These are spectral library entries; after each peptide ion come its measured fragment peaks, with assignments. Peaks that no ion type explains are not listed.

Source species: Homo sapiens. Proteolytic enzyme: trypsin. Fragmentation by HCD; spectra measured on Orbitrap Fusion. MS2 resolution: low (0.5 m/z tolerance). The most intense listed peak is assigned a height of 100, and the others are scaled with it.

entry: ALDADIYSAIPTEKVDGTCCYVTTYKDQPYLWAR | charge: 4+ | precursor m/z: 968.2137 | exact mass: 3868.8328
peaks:
136.1 = 29.1 <immonium Y>
157.1 = 48.2 <y1-H2O or a2>
159.0 = 14.4 <immonium W>
185.1 = 36.5 <b2>
229.1 = 15.4 <y2-NH3>
272.1 = 8.6 <a3>
300.2 = 48.7 <b3>
371.2 = 17.0 <b4>
415.2 = 21.7 <y3-NH3>
486.2 = 49.3 <b5>
487.3 = 18.8 <b5 isotope>
599.2 = 16.5 <b6>
670.4 = 25.7 <y10++>
721.2 = 10.1 <y11++>
787.4 = 10.6 <y6-H2O>
805.5 = 31.1 <y6>
806.5 = 20.3 <y6 isotope>
849.5 = 20.7 <b8>
933.6 = 38.4 <y7>
946.7 = 100.0 <y24+++>
1036.9 = 46.3 <y27+++>
1048.6 = 32.8 <y8>
1084.6 = 34.2 <y18++>
1142.2 = 35.2 <y19++>
1229.2 = 41.3 <y32+++>
1339.7 = 11.8 <y10>
1340.6 = 9.3 <y10 isotope>
1440.7 = 10.1 <y11>
1555.0 = 10.0 <y27++>
Estimated confidence: very high